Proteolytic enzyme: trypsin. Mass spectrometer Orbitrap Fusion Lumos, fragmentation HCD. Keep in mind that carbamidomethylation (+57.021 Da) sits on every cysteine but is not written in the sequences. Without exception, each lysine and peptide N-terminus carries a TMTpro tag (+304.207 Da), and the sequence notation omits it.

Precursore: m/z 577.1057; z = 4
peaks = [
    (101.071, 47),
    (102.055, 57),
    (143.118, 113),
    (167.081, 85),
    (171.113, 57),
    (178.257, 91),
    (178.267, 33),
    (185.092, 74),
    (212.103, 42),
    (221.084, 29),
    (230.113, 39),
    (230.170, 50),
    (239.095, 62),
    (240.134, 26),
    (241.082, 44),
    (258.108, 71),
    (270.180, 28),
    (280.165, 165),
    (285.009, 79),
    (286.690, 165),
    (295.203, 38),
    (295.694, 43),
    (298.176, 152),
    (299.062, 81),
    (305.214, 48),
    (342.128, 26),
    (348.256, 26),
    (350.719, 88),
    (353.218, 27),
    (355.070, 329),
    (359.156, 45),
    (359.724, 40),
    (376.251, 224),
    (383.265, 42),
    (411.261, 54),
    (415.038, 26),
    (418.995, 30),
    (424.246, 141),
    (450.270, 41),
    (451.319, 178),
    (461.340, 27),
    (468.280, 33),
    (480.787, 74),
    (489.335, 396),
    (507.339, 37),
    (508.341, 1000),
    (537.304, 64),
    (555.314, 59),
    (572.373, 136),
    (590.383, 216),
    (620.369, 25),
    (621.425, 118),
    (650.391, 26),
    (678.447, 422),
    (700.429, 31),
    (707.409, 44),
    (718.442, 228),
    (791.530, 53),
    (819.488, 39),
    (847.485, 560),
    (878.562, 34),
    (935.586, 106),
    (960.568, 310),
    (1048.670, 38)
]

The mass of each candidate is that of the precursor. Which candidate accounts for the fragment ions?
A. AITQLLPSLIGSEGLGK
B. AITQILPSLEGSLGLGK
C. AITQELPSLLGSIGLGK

C
For the b and y ions, the match counts are 8 for A, 11 for B and 14 for C.

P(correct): 0.99
Peak labels: 508.341: y2, 847.485: b5, 678.447: y4, 489.335: b2, 960.568: b6, 718.442: b4, 376.251: b1, 590.383: b3, 451.319: y1, 280.165: int(LPS-H2O), 298.176: int(LPS), 572.373: b3-H2O, 621.425: y3, 143.118: int(LG-CO), 935.586: y7, 167.081: int(PS-H2O), 185.092: int(PS), 258.108: int(QE), 555.314: int(PSLLGS), 102.055: imm. E, 171.113: int(LG), 411.261: int(LPSL), 791.530: y5, 305.214: whole tag, 101.071: imm. Q, 359.156: int(TQE), 212.103: int(TQ-H2O), 230.113: int(TQ), 819.488: a5, 1048.670: y8, 878.562: y6, 468.280: int(PSLLG), 700.429: b4-H2O, 461.340: a2, 348.256: a1